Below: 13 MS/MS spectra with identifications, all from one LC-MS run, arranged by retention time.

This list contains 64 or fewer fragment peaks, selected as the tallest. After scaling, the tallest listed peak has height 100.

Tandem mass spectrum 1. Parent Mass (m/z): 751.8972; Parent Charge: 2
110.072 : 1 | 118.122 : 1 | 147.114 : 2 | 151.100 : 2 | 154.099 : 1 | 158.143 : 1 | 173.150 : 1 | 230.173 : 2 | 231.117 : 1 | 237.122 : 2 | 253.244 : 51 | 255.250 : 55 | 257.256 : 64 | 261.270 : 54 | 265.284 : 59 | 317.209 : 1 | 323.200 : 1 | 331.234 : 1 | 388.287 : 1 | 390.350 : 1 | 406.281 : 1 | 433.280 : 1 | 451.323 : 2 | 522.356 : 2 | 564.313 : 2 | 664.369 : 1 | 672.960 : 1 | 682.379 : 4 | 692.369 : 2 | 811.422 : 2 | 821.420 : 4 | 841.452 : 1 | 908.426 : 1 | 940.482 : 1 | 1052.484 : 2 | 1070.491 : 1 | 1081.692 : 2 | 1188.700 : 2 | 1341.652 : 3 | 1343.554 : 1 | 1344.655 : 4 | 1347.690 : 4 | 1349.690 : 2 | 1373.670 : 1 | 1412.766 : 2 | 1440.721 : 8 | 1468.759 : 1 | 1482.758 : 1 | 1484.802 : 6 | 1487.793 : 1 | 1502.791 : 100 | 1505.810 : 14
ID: (tmtpro)-QMQEC(cam)AK(tmtpro)
Chance of being right: 90%
Modified residues: a TMTpro tag on the N-terminus, carbamidomethylation on C5 and a TMTpro tag on K7
Calculated mass: 1501.7878 Da
Matched intensity: 25%
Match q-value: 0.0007
Peak assignments: b1 433.280 | y1 451.323 | y2 522.356 | b2 564.313 | a3 664.369 | y3 682.379 | b3 692.369 | y4 811.422 | b4 821.420 | b6 1052.484 | p 1502.791

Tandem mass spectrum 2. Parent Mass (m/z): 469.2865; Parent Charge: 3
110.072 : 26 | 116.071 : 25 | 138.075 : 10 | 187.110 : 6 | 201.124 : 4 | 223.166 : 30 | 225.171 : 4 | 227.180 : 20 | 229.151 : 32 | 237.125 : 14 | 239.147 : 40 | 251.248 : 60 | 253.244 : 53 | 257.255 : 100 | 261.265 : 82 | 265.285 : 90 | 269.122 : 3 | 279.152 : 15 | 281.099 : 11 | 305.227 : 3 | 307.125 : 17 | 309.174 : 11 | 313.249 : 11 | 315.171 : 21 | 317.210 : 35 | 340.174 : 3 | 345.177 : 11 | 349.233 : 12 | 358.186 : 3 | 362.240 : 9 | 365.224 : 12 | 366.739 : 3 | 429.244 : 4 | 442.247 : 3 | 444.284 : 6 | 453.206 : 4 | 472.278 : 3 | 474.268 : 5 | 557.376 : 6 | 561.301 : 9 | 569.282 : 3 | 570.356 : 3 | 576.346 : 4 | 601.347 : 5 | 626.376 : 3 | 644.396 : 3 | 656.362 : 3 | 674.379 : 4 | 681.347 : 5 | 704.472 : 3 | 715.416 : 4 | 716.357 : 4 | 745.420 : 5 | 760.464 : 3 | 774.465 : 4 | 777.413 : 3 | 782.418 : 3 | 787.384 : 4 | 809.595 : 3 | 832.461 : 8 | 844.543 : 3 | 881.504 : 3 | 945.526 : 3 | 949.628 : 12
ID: (tmtpro)-RISAISVAER
Chance of being right: 90%
Modified residues: a TMTpro tag on the N-terminus
Calculated mass: 1404.8374 Da
Matched intensity: 5%
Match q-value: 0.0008
Peak assignments: b4(2+) 366.739 | y4 474.268 | b2-NH3 557.376 | y5 561.301 | b3-NH3 644.396 | y6 674.379 | y7 745.420 | y8 832.461 | y9 945.526

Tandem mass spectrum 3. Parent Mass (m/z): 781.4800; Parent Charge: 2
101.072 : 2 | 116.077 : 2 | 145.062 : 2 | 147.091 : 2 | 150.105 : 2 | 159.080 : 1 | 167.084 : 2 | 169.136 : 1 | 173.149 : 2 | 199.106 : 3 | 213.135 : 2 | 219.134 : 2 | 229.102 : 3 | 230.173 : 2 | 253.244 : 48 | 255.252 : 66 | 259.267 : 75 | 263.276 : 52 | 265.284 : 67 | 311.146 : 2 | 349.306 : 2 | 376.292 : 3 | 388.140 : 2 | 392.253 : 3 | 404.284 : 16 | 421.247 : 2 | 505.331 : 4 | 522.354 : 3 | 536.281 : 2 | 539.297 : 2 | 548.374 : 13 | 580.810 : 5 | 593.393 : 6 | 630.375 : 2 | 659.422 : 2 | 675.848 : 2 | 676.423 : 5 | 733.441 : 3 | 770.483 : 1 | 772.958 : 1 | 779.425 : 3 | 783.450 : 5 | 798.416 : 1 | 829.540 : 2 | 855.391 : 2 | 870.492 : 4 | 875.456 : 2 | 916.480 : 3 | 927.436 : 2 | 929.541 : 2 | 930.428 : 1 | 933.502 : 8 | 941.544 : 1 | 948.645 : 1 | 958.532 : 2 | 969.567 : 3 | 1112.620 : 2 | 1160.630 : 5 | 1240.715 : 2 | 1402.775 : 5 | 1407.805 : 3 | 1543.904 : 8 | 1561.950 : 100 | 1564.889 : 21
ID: (tmtpro)-SIVEHVAAK(tmtpro)
Chance of being right: 90%
Modified residues: a TMTpro tag on the N-terminus and a TMTpro tag on K9
Calculated mass: 1560.9485 Da
Matched intensity: 21%
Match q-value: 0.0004
Peak assignments: b1 392.253 | b2 505.331 | y2 522.354 | y3 593.393 | b4 733.441 | p-NH3(2+) 772.958 | b5 870.492 | y6-NH3 941.544 | b6 969.567 | p 1561.950

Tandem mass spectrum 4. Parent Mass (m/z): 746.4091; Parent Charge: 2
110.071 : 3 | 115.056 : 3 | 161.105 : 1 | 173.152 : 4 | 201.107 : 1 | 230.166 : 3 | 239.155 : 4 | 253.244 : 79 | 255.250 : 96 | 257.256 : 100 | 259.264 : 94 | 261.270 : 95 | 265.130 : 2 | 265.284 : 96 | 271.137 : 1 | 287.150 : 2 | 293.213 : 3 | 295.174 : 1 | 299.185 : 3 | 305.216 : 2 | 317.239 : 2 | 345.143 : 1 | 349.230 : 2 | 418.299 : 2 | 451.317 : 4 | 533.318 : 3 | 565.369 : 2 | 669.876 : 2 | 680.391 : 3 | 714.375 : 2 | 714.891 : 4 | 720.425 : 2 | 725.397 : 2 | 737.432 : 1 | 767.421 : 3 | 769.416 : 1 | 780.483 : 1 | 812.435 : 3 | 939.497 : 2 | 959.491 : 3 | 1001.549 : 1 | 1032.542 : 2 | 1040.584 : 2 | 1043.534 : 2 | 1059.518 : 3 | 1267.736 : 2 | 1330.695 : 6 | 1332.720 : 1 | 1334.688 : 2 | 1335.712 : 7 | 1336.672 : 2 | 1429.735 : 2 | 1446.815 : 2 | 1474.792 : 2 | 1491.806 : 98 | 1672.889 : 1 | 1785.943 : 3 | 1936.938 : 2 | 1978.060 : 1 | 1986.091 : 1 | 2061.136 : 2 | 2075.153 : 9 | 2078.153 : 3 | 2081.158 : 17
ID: (tmtpro)-LDFSC(cam)NK(tmtpro)
Chance of being right: 90%
Modified residues: a TMTpro tag on the N-terminus, carbamidomethylation on C5 and a TMTpro tag on K7
Calculated mass: 1490.8048 Da
Matched intensity: 15%
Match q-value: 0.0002
Peak assignments: whole tag 305.216 | b1 418.299 | y1 451.317 | b2 533.318 | y2 565.369 | b3 680.391 | y3 725.397 | b4 767.421 | y4 812.435 | y5 959.491 | p 1491.806

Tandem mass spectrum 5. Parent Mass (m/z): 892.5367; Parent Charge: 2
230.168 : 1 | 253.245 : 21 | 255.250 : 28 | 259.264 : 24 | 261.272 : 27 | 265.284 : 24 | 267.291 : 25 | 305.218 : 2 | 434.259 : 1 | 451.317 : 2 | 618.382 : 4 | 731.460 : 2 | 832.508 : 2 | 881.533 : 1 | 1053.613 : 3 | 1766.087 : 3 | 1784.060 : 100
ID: (tmtpro)-EALITASETLK(tmtpro)
Chance of being right: 90%
Modified residues: a TMTpro tag on the N-terminus and a TMTpro tag on K11
Calculated mass: 1783.0588 Da
Matched intensity: 43%
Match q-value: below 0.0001
Peak assignments: b1 434.259 | y1 451.317 | b3 618.382 | b4 731.460 | b5 832.508 | y5 881.533 | y7 1053.613 | p 1784.060

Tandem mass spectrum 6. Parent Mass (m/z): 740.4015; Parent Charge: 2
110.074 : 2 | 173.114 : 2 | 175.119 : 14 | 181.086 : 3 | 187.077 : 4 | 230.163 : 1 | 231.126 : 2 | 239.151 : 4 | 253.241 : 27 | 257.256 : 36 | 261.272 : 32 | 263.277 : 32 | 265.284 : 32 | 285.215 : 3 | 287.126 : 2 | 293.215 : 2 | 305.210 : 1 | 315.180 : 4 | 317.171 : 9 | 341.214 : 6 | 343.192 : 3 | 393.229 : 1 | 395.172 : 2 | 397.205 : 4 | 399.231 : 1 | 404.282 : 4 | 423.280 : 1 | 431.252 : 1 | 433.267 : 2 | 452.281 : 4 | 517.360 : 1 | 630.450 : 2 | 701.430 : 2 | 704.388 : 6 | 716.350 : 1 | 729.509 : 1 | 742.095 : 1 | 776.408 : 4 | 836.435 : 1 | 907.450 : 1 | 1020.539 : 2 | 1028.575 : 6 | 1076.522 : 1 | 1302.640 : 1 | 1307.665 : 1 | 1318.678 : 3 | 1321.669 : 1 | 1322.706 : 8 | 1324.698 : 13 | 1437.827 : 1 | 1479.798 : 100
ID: (tmtpro)-VAGEDMLVWR
Chance of being right: 90%
Modified residues: a TMTpro tag on the N-terminus
Calculated mass: 1478.7876 Da
Matched intensity: 33%
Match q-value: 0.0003
Peak assignments: y1 175.119 | b1 404.282 | y5 704.388 | b5 776.408 | b6 907.450 | b7 1020.539 | y9 1076.522 | p 1479.798

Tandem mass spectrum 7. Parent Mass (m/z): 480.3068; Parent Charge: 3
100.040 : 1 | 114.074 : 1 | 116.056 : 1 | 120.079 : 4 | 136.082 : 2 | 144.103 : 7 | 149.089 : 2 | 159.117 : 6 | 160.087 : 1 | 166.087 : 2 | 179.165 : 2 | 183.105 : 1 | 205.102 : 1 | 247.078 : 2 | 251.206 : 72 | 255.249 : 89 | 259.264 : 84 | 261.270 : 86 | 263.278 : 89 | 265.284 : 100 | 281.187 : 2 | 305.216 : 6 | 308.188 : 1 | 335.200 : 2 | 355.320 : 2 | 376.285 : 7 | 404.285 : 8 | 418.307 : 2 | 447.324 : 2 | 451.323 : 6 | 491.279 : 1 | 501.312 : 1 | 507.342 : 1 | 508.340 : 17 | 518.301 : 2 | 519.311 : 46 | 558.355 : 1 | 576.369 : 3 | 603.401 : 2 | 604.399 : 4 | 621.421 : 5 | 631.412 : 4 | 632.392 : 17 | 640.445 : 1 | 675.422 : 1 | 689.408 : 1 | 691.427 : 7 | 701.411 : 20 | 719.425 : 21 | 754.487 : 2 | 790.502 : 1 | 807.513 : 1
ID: (tmtpro)-VDLSVLGK(tmtpro)
Chance of being right: 99%
Modified residues: a TMTpro tag on the N-terminus and a TMTpro tag on K8
Calculated mass: 1437.9052 Da
Matched intensity: 22%
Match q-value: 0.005
Peak assignments: whole tag 305.216 | a1 376.285 | b1 404.285 | y1 451.323 | y2 508.340 | b2 519.311 | a3 604.399 | y3 621.421 | b3 632.392 | a4 691.427 | b4-H2O 701.411 | b4 719.425 | y5-NH3 790.502 | y5 807.513

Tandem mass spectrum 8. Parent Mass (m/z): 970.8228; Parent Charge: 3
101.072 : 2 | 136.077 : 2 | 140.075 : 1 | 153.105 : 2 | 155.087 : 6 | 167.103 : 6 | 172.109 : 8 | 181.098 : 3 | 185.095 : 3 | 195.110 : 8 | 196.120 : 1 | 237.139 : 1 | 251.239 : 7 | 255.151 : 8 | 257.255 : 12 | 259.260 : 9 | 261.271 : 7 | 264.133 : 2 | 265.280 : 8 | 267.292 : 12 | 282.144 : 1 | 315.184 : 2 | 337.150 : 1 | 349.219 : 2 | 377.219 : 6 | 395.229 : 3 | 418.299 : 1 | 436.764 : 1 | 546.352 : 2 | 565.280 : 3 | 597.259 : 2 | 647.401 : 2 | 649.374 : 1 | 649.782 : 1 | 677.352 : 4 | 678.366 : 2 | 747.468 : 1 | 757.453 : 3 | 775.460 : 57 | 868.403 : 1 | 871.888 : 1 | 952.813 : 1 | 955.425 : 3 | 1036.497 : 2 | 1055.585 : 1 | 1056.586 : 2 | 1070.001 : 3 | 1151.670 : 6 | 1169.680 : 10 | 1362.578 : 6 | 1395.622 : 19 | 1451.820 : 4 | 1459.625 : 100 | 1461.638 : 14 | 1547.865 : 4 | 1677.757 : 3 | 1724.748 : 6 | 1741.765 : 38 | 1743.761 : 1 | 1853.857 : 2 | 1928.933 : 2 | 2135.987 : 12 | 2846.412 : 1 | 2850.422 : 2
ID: (tmtpro)-LQTQPPSLPGQPPM(ox)YSGTIDC(cam)FR
Chance of being right: 90%
Modified residues: a TMTpro tag on the N-terminus, oxidation on M14 and carbamidomethylation on C21
Calculated mass: 2909.4376 Da
Matched intensity: 66%
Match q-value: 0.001
Peak assignments: imm. Q 101.072 | imm. Y 136.077 | internal-PP 195.110 | internal-PPS-H2O 264.133 | internal-PPS 282.144 | internal-PPSL 395.229 | b1 418.299 | b2 546.352 | b3 647.401 | a4 747.468 | b4-H2O 757.453 | b4 775.460 | y7 868.403 | y8 955.425 | b7 1056.586 | b8-H2O 1151.670 | b8 1169.680 | y11 1362.578 | y12-CH4SO 1395.622 | b11 1451.820 | y12 1459.625 | y15-CH4SO 1677.757 | y15-NH3 1724.748 | y15 1741.765 | y19 2135.987

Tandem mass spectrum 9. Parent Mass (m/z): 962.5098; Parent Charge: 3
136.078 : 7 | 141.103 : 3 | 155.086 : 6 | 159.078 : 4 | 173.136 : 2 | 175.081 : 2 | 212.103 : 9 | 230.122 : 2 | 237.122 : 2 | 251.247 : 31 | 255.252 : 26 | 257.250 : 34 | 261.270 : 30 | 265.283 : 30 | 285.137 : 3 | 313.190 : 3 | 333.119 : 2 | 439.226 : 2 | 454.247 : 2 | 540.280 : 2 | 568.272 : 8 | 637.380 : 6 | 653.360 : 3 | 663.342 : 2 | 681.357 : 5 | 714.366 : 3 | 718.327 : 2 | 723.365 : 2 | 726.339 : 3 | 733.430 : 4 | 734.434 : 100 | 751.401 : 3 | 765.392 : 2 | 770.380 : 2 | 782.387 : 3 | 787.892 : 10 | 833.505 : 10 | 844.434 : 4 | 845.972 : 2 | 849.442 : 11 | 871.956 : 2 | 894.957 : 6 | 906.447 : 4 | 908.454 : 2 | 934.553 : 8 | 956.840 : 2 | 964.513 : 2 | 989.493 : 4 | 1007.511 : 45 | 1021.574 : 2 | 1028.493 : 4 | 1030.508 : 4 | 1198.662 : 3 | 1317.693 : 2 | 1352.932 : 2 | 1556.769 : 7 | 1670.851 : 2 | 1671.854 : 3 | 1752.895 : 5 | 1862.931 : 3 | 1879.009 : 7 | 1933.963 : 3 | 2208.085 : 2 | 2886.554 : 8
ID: (tmtpro)-GDWSVGTPGGVQEITYTVPADK(tmtpro)
Chance of being right: 90%
Modified residues: a TMTpro tag on the N-terminus and a TMTpro tag on K22
Calculated mass: 2884.5104 Da
Matched intensity: 46%
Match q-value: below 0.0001
Peak assignments: imm. Y 136.078 | internal-GT 159.078 | internal-PGG 212.103 | internal-PGGVQ 439.226 | internal-PGGVQE 568.272 | y3 637.380 | b3 663.342 | y4 734.434 | y5 833.505 | b5 849.442 | y6 934.553 | p-NH3(3+) 956.840 | b7-H2O 989.493 | b7 1007.511 | y8 1198.662 | b13-H2O 1556.769 | y15 1879.009 | b16-H2O 1933.963

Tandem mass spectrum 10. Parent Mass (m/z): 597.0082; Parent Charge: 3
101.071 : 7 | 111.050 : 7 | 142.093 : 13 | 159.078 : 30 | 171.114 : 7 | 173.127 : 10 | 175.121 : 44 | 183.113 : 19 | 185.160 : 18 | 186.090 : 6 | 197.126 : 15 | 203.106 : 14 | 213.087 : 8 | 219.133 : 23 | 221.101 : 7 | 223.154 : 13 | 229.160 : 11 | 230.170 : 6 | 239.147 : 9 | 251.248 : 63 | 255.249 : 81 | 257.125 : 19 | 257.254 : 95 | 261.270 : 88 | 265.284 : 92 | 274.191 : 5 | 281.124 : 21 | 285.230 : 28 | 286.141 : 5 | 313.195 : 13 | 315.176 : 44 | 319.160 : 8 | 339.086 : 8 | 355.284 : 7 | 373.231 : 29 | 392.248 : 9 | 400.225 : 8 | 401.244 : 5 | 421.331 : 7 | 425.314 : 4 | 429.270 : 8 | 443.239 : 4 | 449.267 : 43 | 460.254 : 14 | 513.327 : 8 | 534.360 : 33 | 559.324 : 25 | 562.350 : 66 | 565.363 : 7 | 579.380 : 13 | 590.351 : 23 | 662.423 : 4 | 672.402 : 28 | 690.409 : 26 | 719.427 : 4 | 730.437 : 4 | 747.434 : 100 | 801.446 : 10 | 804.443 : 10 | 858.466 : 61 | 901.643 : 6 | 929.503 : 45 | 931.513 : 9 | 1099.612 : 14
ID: (tmtpro)-SGLQGLAGEIVGEVR
Chance of being right: 99%
Modified residues: a TMTpro tag on the N-terminus
Calculated mass: 1788.0066 Da
Matched intensity: 36%
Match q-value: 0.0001
Peak assignments: imm. Q 101.071 | y1 175.121 | y2 274.191 | internal-VGE 286.141 | b1 392.248 | b2 449.267 | y4 460.254 | a3 534.360 | y5 559.324 | b3 562.350 | y6 672.402 | b4 690.409 | b5 747.434 | y7 801.446 | y8 858.466 | y9 929.503 | y11 1099.612

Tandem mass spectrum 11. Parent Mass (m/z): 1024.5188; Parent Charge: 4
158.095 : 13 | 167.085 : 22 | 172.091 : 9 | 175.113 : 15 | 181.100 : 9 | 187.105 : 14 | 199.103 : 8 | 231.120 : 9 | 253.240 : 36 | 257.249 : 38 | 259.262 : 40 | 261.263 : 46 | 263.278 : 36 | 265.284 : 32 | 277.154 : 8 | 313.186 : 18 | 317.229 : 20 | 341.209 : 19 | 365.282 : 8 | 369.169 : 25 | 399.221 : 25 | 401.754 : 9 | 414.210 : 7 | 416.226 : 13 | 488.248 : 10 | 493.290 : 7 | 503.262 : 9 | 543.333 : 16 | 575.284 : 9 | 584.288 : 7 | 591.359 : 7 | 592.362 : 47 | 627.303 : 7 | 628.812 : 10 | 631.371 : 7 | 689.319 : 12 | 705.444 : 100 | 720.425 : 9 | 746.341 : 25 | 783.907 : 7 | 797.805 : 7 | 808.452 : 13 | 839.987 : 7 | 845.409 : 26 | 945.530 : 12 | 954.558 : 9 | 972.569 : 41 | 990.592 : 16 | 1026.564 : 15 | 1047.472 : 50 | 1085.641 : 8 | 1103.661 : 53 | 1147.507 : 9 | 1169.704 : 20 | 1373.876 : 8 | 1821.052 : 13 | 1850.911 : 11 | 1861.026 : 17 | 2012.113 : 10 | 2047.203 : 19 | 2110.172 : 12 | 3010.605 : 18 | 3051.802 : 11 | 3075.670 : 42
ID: (tmtpro)-STVLPSTLPTTATTNAVSVVSSVDSTQVSDVGGESPGSR
Chance of being right: 90%
Modified residues: a TMTpro tag on the N-terminus
Calculated mass: 4094.0827 Da
Matched intensity: 39%
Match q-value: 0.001
Peak assignments: y1-NH3 158.095 | internal-LPST 399.221 | y9-H2O(2+) 414.210 | y4 416.226 | b2 493.290 | y5 503.262 | b3 592.362 | y7 689.319 | b4 705.444 | y8 746.341 | y9 845.409 | b7-H2O 972.569 | b7 990.592 | y11 1047.472 | b8-H2O 1085.641 | b8 1103.661 | b16 1861.026

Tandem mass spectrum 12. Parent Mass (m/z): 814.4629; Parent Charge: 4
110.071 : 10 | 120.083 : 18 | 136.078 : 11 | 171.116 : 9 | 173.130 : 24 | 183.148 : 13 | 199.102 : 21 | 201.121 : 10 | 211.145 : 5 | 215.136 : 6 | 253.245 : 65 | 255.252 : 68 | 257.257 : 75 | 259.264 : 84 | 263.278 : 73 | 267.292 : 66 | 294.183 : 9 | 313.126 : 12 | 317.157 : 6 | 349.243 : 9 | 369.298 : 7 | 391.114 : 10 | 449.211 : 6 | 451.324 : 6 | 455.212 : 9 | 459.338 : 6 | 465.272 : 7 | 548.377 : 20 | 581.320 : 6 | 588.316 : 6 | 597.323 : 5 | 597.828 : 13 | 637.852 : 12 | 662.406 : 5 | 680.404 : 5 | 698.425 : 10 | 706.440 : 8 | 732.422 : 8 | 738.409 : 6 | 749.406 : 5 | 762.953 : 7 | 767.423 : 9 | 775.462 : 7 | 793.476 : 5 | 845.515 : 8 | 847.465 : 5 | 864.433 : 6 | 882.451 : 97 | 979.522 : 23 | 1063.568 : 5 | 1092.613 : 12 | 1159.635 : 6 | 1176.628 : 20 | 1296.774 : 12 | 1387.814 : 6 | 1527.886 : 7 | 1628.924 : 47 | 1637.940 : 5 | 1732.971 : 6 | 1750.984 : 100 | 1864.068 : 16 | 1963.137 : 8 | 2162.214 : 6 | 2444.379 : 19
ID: (tmtpro)-LFDSDPITVVLPEEVSK(tmtpro)DNPK(tmtpro)
Chance of being right: 99%
Modified residues: a TMTpro tag on the N-terminus, a TMTpro tag on K17 and a TMTpro tag on K21
Calculated mass: 3253.8267 Da
Matched intensity: 30%
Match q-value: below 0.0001
Peak assignments: imm. F 120.083 | y1 451.324 | internal-PEEV 455.212 | y2 548.377 | y3 662.406 | b3 680.404 | y7(2+) 698.425 | b4-H2O 749.406 | y8(2+) 762.953 | b4 767.423 | b5-H2O 864.433 | b5 882.451 | b6 979.522 | y6 1296.774 | y10-H2O 1732.971 | y10 1750.984 | y11 1864.068 | y12 1963.137

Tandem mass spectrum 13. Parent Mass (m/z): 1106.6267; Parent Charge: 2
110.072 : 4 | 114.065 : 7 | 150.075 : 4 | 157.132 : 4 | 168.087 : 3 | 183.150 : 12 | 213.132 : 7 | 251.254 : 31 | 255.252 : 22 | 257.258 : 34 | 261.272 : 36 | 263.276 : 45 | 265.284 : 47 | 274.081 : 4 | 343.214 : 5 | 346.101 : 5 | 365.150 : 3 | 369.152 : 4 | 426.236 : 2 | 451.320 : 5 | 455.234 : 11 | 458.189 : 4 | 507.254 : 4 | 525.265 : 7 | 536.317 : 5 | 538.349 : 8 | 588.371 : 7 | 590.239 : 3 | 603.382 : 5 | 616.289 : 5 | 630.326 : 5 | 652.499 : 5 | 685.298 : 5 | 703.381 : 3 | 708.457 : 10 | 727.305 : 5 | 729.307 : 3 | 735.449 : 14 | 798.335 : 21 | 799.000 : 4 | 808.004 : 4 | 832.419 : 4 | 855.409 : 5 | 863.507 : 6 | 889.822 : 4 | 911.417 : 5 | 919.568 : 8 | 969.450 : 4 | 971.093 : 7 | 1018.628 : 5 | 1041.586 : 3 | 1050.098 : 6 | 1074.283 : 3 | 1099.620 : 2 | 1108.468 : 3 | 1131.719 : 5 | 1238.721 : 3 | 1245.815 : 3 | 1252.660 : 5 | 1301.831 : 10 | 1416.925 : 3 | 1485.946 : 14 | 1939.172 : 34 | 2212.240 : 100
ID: (ac)-AC(cam)PLDQAIGLLVAIFHK(tmtpro)
Chance of being right: 99%
Modified residues: acetylation on the N-terminus, carbamidomethylation on C2 and a TMTpro tag on K17
Calculated mass: 2211.2410 Da
Matched intensity: 39%
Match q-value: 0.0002
Peak assignments: imm. H 110.072 | b2 274.081 | y1 451.320 | internal-PLDQA 525.265 | y2 588.371 | b6 727.305 | y3 735.449 | b7 798.335 | y12-NH3(2+) 799.000 | b8 911.417 | y5 919.568 | y6 1018.628 | y16-NH3(2+) 1041.586 | y16(2+) 1050.098 | y7 1131.719 | y9 1301.831 | y11 1485.946 | y15 1939.172 | p 2212.240

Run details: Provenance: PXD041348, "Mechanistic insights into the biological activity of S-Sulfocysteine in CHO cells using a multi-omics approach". Source species: Cricetulus griseus. Sample details: run type: fraction series; strain: CHO-K1 GS; material: cells; extract: tryptic peptides, high pH reversed-phase fraction; fraction: fraction 3. Digestion protease: trypsin. The experiment used timsTOF Pro as its mass spectrometer.